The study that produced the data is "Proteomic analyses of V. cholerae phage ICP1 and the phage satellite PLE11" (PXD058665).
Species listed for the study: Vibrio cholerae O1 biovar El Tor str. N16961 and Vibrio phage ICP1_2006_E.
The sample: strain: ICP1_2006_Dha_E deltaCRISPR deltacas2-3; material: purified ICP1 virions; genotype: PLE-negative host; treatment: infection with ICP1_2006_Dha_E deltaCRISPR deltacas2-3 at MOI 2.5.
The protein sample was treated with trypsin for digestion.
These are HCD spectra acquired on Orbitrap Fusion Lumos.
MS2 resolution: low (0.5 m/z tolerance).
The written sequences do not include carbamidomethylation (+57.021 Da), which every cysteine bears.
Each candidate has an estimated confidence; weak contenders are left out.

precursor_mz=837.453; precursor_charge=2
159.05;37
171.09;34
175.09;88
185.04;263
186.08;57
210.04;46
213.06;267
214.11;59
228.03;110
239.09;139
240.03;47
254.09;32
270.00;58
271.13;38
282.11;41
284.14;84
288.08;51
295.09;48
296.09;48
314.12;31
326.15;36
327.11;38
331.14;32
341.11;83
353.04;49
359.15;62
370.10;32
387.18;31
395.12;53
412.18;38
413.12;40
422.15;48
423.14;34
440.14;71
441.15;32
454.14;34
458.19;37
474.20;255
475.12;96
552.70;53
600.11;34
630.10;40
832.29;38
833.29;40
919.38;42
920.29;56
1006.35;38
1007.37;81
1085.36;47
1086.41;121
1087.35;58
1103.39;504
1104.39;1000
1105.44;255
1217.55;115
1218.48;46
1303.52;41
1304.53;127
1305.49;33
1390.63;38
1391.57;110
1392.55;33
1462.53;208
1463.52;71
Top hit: IVASSLPSSGWDSVLR
How sure: confident, 99%
Other candidates: none close
Monoisotopic mass: 1672.8784 Da
Explained intensity: 38%
Bond coverage: 12 of 15
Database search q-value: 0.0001
Source protein: Uncharacterized protein ORF76 (ORF76, F1D198)
Order not shown by the fragments: I1-V2, G10-D12
Peak labels: W immonium at 159.05, y1 at 175.09, a2 at 185.04, b2 at 213.06, b3 at 284.14, y2 at 288.08, b4-H2O at 353.04, y3-NH3 at 370.10, y3 at 387.18, b5-H2O at 440.14, b5 at 458.19, y4 at 474.20, y4 13C at 475.12, y7 at 832.29, y8 at 919.38, y9 at 1006.35, y10-NH3 at 1086.41, y10-NH3 13C at 1087.35, y10 at 1103.39, y12 at 1303.52, y13 at 1390.63